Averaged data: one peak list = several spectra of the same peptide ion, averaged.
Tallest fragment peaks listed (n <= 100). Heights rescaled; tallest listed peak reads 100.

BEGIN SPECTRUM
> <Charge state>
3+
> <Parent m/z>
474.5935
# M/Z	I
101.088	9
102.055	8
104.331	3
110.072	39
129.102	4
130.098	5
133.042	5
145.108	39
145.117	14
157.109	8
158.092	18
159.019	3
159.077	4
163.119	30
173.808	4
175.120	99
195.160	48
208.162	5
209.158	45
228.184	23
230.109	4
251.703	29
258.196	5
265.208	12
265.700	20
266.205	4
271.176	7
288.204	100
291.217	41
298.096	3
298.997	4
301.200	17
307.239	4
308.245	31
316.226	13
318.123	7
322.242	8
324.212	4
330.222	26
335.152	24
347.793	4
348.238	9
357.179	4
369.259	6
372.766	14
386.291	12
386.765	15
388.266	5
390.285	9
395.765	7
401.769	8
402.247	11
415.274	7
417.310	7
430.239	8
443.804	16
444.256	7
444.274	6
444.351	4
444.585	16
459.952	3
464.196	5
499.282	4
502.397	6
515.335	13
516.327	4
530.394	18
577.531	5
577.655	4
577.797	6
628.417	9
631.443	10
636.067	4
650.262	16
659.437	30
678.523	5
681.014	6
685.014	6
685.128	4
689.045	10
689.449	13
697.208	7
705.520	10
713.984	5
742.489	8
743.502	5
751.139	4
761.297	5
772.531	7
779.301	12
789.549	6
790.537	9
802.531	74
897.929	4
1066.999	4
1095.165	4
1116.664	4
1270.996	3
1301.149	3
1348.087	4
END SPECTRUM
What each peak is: 175.120 [y1]; 335.152 [y2]; 464.196 [y3]; 650.262 [y5]; 779.301 [y6]; 417.310 [b1]; 209.158 [b1²⁺]; 530.394 [b2]; 265.700 [b2²⁺]; 322.242 [b3²⁺]; 772.531 [b4]; 386.765 [b4²⁺]; 415.274 [b5²⁺]; 157.109 [y1-H2O]; 158.092 [y1-NH3]; 318.123 [y2-NH3]; 761.297 [y6-H2O]; 502.397 [a2]; 102.055 [Imm-E]; 133.042 [Imm-C(cam)]; 145.108 [tag ion]; 266.205 [b2²⁺ isotope]
Candidates, best first:
1. [iTRAQ4plex]-K[iTRAQ4plex]LLEGEEC[Carbamidomethyl]R (confidence 0.99)
Modifications: an iTRAQ 4-plex tag on the N-terminus, an iTRAQ 4-plex tag on K1 and carbamidomethylation on C8
Formula: C54[13C]6H104N16[15N]2O19S
Calculated monoisotopic mass: 1420.7588 Da
Matched intensity: 29%
Bond coverage: 8 of 8
Residues the ladder does not order: none

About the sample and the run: The sample under study is from Arabidopsis thaliana. These are HCD spectra.